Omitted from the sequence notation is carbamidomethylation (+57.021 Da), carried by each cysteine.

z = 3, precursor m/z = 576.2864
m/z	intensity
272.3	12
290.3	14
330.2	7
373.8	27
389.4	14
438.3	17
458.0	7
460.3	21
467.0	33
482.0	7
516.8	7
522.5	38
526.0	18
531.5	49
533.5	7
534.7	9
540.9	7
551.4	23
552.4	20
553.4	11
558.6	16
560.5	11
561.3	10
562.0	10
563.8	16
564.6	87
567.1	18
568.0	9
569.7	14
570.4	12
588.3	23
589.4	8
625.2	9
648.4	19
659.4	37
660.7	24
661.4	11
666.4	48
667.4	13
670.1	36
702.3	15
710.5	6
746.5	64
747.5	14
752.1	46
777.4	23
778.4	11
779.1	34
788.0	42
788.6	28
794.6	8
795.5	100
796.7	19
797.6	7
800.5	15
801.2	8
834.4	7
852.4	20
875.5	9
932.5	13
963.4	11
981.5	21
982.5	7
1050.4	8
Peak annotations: 290.3 (y2); 389.4 (y3); 460.3 (y4); 588.3 (y5); 659.4 (y6); 330.2 (y6++); 746.5 (y7); 373.8 (y7++); 875.5 (y8); 932.5 (y9); 467.0 (y9++); 531.5 (y10++); 702.3 (y13++); 752.1 (y14++); 795.5 (y15++); 551.4 (b5); 666.4 (b6); 852.4 (b8); 981.5 (b9); 534.7 (b10++); 670.1 (b13++); 788.0 (b15++); 533.5 (b5-H2O); 648.4 (b6-H2O); 777.4 (b7-H2O); 834.4 (b8-H2O); 1050.4 (b10-H2O); 561.3 (b11-H2O++); 710.5 (b14-H2O++); 779.1 (b15-H2O++); 438.3 (b4 or y8++); 526.0 (b10-H2O++ or b15+++); 589.4 (y5 13C); 667.4 (b6 13C); 747.5 (y7 13C); 982.5 (b9 13C)
Match: HSVNLDEGESAQAVHK[+6.0201] (confident, 99%)
Elemental formula: C65[13C]6H113N23O27
Monoisotopic mass: 1725.8378 Da
Precursor mass error: -0.2 ppm
Backbone bonds with an ion: 14 of 15
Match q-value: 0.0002
Source protein: Proliferation marker protein Ki-67 (Mki67, E9PVX6)
Protein positions: 336-351
Organism: Mus musculus

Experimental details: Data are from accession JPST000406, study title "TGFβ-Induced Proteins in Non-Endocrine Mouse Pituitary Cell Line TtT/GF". Sampled organism(s): Mus musculus. Experimental condition: strain: TtT/GF; material: cultured cells; silac mix: vehicle (light) and SB431542 TGFβ receptor I inhibitor (heavy); fraction: fraction 8. Protease for the digest: trypsin. Spectra were acquired on LTQ Orbitrap. Fragments were measured at unit resolution, so match them within 0.5 m/z.